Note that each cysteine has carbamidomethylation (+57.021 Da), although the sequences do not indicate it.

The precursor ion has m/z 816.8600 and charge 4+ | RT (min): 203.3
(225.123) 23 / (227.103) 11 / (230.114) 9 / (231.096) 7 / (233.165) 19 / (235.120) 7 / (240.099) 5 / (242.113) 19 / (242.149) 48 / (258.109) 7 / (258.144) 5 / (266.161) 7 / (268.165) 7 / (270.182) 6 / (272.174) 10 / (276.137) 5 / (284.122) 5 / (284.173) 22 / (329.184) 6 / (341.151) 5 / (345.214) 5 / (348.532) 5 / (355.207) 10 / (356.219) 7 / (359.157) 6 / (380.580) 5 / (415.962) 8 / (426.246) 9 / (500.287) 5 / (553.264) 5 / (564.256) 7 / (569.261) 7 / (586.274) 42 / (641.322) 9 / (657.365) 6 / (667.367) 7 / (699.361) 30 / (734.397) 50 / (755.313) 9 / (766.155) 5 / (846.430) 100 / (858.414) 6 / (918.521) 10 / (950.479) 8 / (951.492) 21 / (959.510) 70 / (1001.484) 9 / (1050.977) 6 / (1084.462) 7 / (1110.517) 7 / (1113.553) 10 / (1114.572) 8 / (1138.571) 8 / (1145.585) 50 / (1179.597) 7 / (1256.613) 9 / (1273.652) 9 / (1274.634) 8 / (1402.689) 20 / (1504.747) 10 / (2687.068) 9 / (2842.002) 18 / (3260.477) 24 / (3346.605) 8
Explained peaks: 225.123 = b2-17, 230.114 = int EQ-28, 231.096 = int TQ(+0.98), 235.120 = int HP, 240.099 = int EQ-18, 242.149 = b2, 258.109 = int EQ, 266.161 = y2-18, 284.173 = y2, 329.184 = b3, 355.207 = y3, 359.157 = int TEQ, 426.246 = y4, 586.274 = y5, 699.361 = y6, 755.313 = b6, 846.430 = y7, 959.510 = y8, 1145.585 = y9, 1256.613 = y10-17, 1273.652 = y10, 1402.689 = y11
Best match: LQSECHPDTCTQ(+0.98)MTATEQWIFLCAAHK, probability 80% / LQSECHPDTCTQMTATEQWIFLCAAHK at M+1, probability 15%
Protein: MOB-like protein phocein (MOB4, Q9Y3A3)
Measured neutral mass: 3263.411 Da

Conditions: The biological source of the sample is Homo sapiens. Recorded for this sample: material: eutopic endometrial stromal cells; method: SILAC spike-in standard, Q Exactive LC-MS/MS. Digestion was done with trypsin. Fragmentation technique: HCD.